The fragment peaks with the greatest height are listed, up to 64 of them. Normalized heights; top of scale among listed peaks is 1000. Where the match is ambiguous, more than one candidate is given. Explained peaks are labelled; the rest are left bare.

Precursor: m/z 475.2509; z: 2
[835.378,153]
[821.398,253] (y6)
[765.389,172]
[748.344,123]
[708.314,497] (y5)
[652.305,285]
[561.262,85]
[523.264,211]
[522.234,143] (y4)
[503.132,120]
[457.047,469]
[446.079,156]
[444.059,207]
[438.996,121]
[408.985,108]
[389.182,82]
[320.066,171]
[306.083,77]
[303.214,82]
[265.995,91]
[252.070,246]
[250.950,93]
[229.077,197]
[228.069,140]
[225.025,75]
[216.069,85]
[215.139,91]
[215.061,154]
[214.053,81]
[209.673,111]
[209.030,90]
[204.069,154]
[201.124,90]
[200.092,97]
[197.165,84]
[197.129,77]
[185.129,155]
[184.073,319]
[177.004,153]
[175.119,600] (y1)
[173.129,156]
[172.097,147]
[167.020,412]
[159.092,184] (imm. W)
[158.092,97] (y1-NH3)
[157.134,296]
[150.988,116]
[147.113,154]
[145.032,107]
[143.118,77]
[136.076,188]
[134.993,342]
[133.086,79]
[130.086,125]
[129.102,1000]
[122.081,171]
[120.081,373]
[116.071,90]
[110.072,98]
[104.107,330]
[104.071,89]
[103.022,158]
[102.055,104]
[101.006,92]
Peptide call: KLWMTDR, high
Chemical formula: C42H68N12O11S
Monoisotopic mass: 948.4851 Da
Intensity explained: 15%
Backbone bonds with an ion: 4 of 6
Observed mass: 948.487 Da
Residues the ladder does not order: M4-D6

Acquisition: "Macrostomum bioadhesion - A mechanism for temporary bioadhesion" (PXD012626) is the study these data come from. The origin of the sample is Macrostomum lignano. Conditions of this sample: strain: DV1. Peptides were produced with trypsin as the protease. Data were collected with HCD fragmentation on Q Exactive.